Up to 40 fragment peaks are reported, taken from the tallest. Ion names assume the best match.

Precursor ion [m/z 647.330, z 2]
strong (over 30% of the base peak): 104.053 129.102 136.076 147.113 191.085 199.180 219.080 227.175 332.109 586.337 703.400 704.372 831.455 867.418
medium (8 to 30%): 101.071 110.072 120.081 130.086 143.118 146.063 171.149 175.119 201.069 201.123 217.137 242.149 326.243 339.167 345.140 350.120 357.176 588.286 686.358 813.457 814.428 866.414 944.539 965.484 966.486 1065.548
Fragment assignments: imm. Q at 101.071; imm. M at 104.053; y1-H2O at 129.102; y1-NH3 at 130.086; y1 at 147.113; a2 at 191.085; b2-H2O at 201.069; b2 at 219.080; LQ internal at 242.149; b3-H2O at 332.109; TQD internal at 345.140; b3 at 350.120; QDL internal at 357.176; y6 at 703.400; y7-NH3 at 814.428; y7 at 831.455; y8 at 944.539
Leading candidate: MSMLQTQDLVK 99%
Molecular formula: C54H96N14O18S2
Calculated mass: 1292.6468 Da
Matched intensity: 50%
Cleavages seen: 5 of 10
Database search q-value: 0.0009
Source protein: Delta(3,5)-Delta(2,4)-dienoyl-CoA isomerase, mitochondrial (ECH1, Q13011)
Measured neutral mass: 1292.645 Da
Order taken from the database: M1-S2, T6-V10

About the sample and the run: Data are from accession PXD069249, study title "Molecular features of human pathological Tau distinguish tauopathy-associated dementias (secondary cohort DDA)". Sample organism: Homo sapiens. Recorded for this sample: material: brain tissue, Brodmann area 39; extract: sarkosyl-insoluble fraction; clinical group: corticobasal degeneration. Protease for the digest: trypsin. MS2 spectra: HCD, acquired on Q Exactive HF.